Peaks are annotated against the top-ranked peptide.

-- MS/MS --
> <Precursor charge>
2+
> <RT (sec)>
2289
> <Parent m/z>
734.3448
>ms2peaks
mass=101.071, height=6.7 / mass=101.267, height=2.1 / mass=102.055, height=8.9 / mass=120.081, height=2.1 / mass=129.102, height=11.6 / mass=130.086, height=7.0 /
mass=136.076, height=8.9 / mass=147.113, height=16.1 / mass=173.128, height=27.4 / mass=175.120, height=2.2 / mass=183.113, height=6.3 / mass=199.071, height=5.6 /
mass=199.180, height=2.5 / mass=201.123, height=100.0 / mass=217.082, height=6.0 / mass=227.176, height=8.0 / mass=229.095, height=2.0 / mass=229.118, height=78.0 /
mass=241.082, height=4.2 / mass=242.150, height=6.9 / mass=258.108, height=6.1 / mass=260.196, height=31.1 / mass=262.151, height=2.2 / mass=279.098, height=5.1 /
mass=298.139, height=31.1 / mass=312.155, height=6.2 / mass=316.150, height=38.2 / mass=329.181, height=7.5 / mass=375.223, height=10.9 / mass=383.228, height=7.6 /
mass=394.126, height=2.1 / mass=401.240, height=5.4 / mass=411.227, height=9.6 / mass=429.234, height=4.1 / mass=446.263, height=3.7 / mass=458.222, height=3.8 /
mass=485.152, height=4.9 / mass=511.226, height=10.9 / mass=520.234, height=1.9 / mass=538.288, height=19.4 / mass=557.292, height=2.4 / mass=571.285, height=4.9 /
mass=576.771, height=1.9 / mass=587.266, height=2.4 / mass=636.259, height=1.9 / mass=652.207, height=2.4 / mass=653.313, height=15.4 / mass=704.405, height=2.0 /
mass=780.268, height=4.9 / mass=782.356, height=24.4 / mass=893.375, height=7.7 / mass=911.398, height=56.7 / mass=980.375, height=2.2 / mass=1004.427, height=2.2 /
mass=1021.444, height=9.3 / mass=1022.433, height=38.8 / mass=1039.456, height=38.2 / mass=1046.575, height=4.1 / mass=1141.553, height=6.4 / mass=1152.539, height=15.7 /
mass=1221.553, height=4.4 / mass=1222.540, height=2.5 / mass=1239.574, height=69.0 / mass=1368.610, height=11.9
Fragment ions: 147.113 = y1 +K, 260.196 = y2 +L, 375.223 = y3 +D, 538.288 = y4 +Y, 653.313 = y5 +D, 782.356 = y6 +E, 911.398 = y7 +E, 1039.456 = y8 +Q, 520.234 = y8^2, 1152.539 = y9 +L, 576.771 = y9^2, 1239.574 = y10 +S, 1368.610 = y11 +E, 229.118 = b2 +VE, 316.150 = b3 +S, 429.234 = b4 +L, 557.292 = b5 +Q, 129.102 = y1-H2O, 130.086 = y1-NH3, 1021.444 = y8-H2O, 1022.433 = y8-NH3, 511.226 = y8-H2O^2, 1221.553 = y10-H2O, 1222.540 = y10-NH3, 298.139 = b3-H2O, 411.227 = b4-H2O, 201.123 = a2, 401.240 = a4, 199.071 = internal-ES-H2O, 217.082 = internal-ES, 242.150 = internal-LQ, 258.108 = internal-QE, 279.098 = internal-DY, 329.181 = internal-SLQ, 394.126 = internal-DYD, 458.222 = internal-ESLQ, 101.071 = immonium Q, 102.055 = immonium E, 136.076 = immonium Y
Top hit: VESLQEEDYDLK
Probability: 99%
Mods: none
Share of listed intensity explained: 86%
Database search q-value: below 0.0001
Order taken from the database: none

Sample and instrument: This one is from Paracoccus denitrificans SD1. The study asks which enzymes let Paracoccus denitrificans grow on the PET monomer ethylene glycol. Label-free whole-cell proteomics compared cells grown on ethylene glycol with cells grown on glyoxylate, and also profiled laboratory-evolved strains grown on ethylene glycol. Recorded for this sample: material: cells. Protein cleavage by trypsin. MS instrument: Orbitrap Exploris 480 | fragmentation: HCD.